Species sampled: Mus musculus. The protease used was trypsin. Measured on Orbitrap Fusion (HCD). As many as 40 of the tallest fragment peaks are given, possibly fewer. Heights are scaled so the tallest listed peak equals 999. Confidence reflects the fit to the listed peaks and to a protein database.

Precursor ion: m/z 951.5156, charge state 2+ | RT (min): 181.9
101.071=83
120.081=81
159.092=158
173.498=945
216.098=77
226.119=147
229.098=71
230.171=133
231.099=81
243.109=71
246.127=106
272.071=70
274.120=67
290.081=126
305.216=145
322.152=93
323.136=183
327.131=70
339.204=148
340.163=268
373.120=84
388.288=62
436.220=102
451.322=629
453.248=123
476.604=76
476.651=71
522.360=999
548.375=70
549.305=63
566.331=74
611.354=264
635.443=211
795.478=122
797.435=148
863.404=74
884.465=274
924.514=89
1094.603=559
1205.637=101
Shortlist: {"NPQLLNQPISWC[Carbamidomethyl]K[TMTpro]": "99%"}
Molecular formula: C79[13C]7H137N21[15N]2O23S
Theoretical neutral mass: 1901.0154 Da
Precursor mass error: +0.7 ppm
Explained intensity: 52%
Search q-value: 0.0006
From protein: DNA polymerase alpha catalytic subunit (Pola1, P33609)
Location: 507-519
Species: Mus musculus
Residues the ladder does not order: N1-Q3, N6-Q7, P8-I9
Interpreted peaks: 451.322: y1, 1094.603: y6, 884.465: y4, 340.163: b3, 611.354: y2, 323.136: b3-NH3, 159.092: W immonium, 797.435: y3, 339.204: internal PQL, 226.119: internal PQ, 305.216: tag ion, 453.248: b4, 246.127: internal SW-CO, 436.220: b4-NH3, 1205.637: y7-NH3, 322.152: b3-H2O, 101.071: Q immonium, 566.331: b5, 243.109: internal NQ, 274.120: internal SW, 549.305: b5-NH3